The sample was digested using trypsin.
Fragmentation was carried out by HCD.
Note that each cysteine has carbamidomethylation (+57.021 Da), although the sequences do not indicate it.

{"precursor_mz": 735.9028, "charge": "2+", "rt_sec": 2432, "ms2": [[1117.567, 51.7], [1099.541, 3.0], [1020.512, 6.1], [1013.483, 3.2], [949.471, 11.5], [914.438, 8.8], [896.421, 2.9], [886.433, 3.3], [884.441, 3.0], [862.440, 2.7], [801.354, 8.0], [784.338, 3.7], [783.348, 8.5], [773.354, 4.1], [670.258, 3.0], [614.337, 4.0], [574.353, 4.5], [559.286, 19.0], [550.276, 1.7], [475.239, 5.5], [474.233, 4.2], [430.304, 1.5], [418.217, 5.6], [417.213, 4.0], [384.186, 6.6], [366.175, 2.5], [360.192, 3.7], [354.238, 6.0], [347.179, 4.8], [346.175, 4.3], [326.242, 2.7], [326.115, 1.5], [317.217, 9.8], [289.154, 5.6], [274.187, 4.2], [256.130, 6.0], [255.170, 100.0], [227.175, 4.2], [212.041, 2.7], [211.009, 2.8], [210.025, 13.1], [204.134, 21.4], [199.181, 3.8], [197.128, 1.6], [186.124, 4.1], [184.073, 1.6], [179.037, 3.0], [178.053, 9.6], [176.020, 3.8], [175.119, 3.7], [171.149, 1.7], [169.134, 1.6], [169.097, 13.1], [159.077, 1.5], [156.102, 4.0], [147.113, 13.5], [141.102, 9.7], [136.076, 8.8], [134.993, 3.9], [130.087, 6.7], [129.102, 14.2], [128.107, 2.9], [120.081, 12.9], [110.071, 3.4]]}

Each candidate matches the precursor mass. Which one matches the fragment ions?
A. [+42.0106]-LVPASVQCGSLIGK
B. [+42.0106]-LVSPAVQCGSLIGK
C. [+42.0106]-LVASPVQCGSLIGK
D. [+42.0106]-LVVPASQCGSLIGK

D, peptide [+42.0106]-LVVPASQCGSLIGK.

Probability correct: 0.99
Peak annotations:
128.107 → a1
129.102 → y1-H2O
130.087 → y1-NH3
141.102 → int(PA-CO)
147.113 → y1
156.102 → b1
159.077 → int(AS)
169.097 → int(PA)
169.134 → int(VP-CO)
186.124 → y2-H2O
197.128 → int(VP)
204.134 → y2
227.175 → a2
255.170 → b2
256.130 → int(PAS)
317.217 → y3
326.242 → a3
354.238 → b3
384.186 → int(PASQ)
430.304 → y4
475.239 → y9 2+
550.276 → y11-H2O 2+
559.286 → y11 2+
574.353 → y6
862.440 → y8
949.471 → y9
1020.512 → y10
1117.567 → y11